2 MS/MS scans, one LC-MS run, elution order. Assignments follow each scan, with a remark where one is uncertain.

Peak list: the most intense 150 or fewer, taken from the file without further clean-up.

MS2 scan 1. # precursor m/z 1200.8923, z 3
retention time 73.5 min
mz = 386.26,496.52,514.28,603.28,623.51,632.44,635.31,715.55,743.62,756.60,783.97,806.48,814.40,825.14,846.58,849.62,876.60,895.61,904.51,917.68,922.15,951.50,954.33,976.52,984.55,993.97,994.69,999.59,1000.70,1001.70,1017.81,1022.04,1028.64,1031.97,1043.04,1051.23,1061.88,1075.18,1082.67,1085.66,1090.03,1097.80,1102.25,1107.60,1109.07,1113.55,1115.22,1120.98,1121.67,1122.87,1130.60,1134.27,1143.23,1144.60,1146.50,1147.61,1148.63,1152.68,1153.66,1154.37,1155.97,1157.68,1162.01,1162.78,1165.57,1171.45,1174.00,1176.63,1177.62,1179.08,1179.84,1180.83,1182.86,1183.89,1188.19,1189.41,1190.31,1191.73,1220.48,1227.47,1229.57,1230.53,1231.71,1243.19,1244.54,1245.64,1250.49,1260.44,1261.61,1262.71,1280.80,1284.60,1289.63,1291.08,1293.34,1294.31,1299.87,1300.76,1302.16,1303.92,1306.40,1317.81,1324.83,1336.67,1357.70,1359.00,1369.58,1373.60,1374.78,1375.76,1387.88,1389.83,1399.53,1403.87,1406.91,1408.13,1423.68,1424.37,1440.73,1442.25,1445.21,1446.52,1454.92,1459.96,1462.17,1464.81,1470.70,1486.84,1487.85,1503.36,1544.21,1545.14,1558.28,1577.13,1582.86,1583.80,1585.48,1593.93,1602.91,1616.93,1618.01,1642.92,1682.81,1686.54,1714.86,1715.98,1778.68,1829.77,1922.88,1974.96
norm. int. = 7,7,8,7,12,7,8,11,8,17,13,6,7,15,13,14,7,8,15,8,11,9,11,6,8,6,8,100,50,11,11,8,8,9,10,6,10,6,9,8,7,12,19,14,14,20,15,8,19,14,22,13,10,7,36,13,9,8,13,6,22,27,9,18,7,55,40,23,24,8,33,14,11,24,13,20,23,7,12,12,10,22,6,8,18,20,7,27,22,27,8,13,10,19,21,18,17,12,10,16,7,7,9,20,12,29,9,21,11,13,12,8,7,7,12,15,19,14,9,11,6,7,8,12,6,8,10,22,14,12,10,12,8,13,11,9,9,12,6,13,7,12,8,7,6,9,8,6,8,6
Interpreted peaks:
ion	m/z
y16^2	999.59
y19^2	1171.45
y10-17	1244.54
b7	756.60
y13	1616.93
y11-17	1357.70
y12-17	1470.70
y17^2	1043.04
y25^2	1544.21
b27^2	1585.48
b5	514.28
b25-18^2	1454.92
y13+i	1618.01
b4	386.26
Top hit: ADAQQNKFNKDQQSAFYEILNM[+15.9949]PN[+0.9840]LNEEQR (prob. 40%); or ADAQQNKFNKDQQSAFYEILNM[+15.9949]PNLN[+0.9840]EEQR (prob. 35%); or ADAQQNKFNKDQQSAFYEILNM[+15.9949]PNLNEEQ[+0.9840]R (prob. 10%); or ADAQQNKFNKDQQSAFYEILN[+0.9840]M[+15.9949]PNLNEEQR (prob. 10%)
Measured neutral mass: 3599.655 Da

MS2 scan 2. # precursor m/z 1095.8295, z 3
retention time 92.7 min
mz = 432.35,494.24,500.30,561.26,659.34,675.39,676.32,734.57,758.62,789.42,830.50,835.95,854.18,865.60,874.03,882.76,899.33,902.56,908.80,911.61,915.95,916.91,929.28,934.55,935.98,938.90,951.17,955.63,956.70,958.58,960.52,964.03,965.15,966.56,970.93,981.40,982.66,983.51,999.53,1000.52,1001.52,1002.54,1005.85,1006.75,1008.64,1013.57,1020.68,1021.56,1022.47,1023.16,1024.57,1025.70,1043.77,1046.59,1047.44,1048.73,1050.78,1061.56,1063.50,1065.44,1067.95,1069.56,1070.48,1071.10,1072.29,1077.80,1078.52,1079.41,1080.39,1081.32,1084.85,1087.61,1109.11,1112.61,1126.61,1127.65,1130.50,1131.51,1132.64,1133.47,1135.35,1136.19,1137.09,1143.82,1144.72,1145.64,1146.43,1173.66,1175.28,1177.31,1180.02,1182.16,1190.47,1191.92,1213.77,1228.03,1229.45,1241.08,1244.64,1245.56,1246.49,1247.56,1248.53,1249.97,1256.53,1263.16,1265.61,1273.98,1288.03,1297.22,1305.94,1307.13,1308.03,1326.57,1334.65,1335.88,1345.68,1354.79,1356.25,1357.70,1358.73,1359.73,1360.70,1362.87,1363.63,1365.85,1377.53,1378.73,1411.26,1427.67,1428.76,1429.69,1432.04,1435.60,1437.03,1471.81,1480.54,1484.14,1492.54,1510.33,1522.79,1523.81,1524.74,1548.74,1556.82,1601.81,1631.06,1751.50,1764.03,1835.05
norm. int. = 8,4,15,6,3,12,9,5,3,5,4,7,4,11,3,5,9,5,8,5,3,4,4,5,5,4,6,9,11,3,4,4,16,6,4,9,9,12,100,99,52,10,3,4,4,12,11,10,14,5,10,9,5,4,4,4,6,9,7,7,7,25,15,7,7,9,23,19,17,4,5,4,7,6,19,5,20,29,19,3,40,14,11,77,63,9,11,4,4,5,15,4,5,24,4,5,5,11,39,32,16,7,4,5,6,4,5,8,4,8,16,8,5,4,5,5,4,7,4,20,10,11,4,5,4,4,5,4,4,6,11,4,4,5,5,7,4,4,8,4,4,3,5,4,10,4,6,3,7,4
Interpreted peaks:
ion	m/z
y8	999.53
b19^2	1143.82
y10	1244.64
y10+i	1245.56
b18-18^2	1069.56
b18^2	1078.52
y11	1357.70
y9	1130.50
b16^2	965.15
y8^2	500.30
y5	675.39
y11+i	1358.73
y15^2	955.63
b25^2 or y24^2	1492.54
y3	432.35
y4	561.26
b8	934.55
y7	902.56
b10	1190.47
Top hit: ADN[+0.9840]NFNKEQQN[+0.9840]AFYEILNMPNLNEEQR (prob. 20%); or ADN[+0.9840]NFNKEQ[+0.9840]QNAFYEILNMPNLNEEQR (prob. 10%); or ADNN[+0.9840]FNKEQQN[+0.9840]AFYEILNMPNLNEEQR (prob. 10%); or ADNN[+0.9840]FNKEQ[+0.9840]QNAFYEILNMPNLNEEQR (prob. 10%); or none of these (prob. 50%)
Measured neutral mass: 3284.467 Da

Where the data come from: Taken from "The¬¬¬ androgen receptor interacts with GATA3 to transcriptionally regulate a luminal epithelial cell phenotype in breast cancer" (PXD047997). The biological source of the sample is Homo sapiens. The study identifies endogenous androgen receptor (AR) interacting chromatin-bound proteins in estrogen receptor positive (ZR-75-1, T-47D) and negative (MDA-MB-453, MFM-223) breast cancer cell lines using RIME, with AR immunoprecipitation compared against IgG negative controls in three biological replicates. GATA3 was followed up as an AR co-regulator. Sample conditions: material: breast cancer cell line chromatin; extract: chromatin immunoprecipitation (RIME). The proteins underwent trypsin digestion. MS/MS on LTQ Orbitrap Velos, fragmentation by CID. Fragment masses are of low resolution, good to about 0.5 m/z.